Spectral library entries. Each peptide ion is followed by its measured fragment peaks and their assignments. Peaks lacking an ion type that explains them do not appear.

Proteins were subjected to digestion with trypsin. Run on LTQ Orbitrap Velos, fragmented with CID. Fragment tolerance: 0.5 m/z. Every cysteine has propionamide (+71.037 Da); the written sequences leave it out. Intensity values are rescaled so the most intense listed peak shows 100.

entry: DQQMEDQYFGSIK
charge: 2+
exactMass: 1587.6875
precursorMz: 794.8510
peak_mz: [372.15, 404.26, 503.19, 551.31, 552.37, 615.29, 632.33, 673.53, 714.46, 715.48, 747.36, 785.71, 842.46, 843.42, 875.42, 957.52, 958.53, 1038.49, 1039.51, 1086.57, 1087.55, 1168.50, 1185.47, 1186.59, 1217.61, 1218.61, 1328.64, 1329.54, 1345.67, 1346.69, 1424.59, 1442.62]
int: [34, 47, 24, 56, 14, 13, 30, 87, 46, 14, 20, 17, 35, 16, 14, 85, 42, 34, 16, 100, 53, 14, 32, 15, 70, 56, 14, 18, 35, 22, 16, 12]
assignment: ["b3+", "y4+", "b4+", "y5+", "y5+ 13C", "b5-NH3+", "b5+", "y11++", "y6+", "y6+ 13C", "b6+", "prec-H2O++", "y7+", "y7+ 13C", "b7+", "y8+", "y8+ 13C", "b8+", "b8+ 13C", "y9+", "y9+ 13C", "b9-NH3+", "b9+", "b9+ 13C", "y10+", "y10+ 13C", "y11-NH3+", "b11+", "y11+", "y11+ 13C", "b12-H2O+", "b12+"]
Confidence in the match: 99%

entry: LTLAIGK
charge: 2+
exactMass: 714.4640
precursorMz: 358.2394
peak_mz: [187.11, 204.10, 215.09, 310.23, 317.20, 349.26, 388.28, 399.27, 501.36, 502.35, 512.32, 602.44, 603.39]
int: [18, 3, 34, 8, 4, 100, 13, 3, 95, 7, 2, 17, 1]
assignment: ["a2+ or y2-NH3+", "y2+", "b2+", "b3-H2O+", "y3+", "prec-H2O++", "y4+", "b4+", "y5+", "y5+ 13C", "b5+", "y6+", "y6+ 13C"]
Confidence in the match: 99%

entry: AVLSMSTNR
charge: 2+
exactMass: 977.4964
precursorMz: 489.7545
peak_mz: [143.11, 171.02, 239.12, 284.16, 289.20, 353.31, 371.15, 390.23, 395.65, 404.72, 454.26, 477.28, 478.25, 480.79, 502.21, 571.29, 589.50, 608.31, 677.35, 695.36, 808.44, 809.44]
int: [6, 18, 8, 24, 7, 6, 39, 18, 12, 96, 18, 63, 7, 83, 8, 5, 21, 46, 8, 100, 97, 6]
assignment: ["a2+", "b2+", "y4++", "b3+", "y2+", "b4-H2O+", "b4+", "y3+", "y7-H2O++", "y7++", "y8++", "y4+", "y4+ 13C", "prec-H2O++", "b5+", "b6-H2O+", "b6+", "y5+", "y6-H2O+", "y6+", "y7+", "y7+ 13C"]
Confidence in the match: 99%

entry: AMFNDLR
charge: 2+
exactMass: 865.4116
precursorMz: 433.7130
peak_mz: [175.03, 203.00, 288.17, 332.68, 350.15, 398.20, 403.23, 517.28, 518.26, 579.18, 664.37, 665.34]
int: [15, 15, 9, 14, 4, 8, 3, 13, 2, 7, 100, 5]
assignment: ["a2+ or y1+", "b2+", "y2+", "y5++", "b3+", "y6++", "y3+", "y4+", "y4+ 13C", "b5+", "y5+", "y5+ 13C"]
Confidence in the match: 99%

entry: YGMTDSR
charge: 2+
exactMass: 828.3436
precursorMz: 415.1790
peak_mz: [193.09, 221.04, 262.16, 305.27, 352.16, 377.17, 406.30, 435.20, 453.23, 460.24, 478.26, 550.14, 568.21, 569.36, 609.28, 610.35, 666.33]
int: [7, 31, 50, 18, 14, 22, 100, 6, 7, 5, 79, 8, 37, 7, 74, 10, 49]
assignment: ["a2+", "b2+", "y2+", "y5++", "b3+", "y3+", "prec-H2O++", "b4-H2O+", "b4+", "y4-H2O+", "y4+", "b5-H2O+", "b5+", "b5+ 13C", "y5+", "y5+ 13C", "y6+"]
Confidence in the match: 99%